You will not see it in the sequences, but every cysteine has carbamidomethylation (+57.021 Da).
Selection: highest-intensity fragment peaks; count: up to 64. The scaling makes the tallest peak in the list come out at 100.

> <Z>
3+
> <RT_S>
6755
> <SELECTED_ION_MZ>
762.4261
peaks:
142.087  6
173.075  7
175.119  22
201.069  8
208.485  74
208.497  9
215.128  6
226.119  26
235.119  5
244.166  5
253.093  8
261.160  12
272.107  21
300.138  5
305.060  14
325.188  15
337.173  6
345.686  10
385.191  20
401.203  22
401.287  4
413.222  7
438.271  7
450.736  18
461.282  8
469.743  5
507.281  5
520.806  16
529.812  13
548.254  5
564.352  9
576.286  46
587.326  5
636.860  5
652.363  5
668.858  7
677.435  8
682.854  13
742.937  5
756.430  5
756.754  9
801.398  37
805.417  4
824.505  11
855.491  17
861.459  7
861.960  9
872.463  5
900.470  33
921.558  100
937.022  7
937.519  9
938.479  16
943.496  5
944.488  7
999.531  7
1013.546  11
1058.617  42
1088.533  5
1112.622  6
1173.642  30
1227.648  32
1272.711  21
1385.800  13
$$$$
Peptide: not identified
Neutral mass: 2284.256 Da

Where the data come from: Organism(s): Mus musculus. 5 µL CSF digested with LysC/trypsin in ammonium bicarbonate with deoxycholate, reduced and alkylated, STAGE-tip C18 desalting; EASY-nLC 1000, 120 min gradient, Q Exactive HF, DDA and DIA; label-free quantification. Sample details: material: cerebrospinal fluid. Peptides were produced with trypsin as the protease. Mass spectrometer: Q Exactive HF. Fragmentation method: HCD.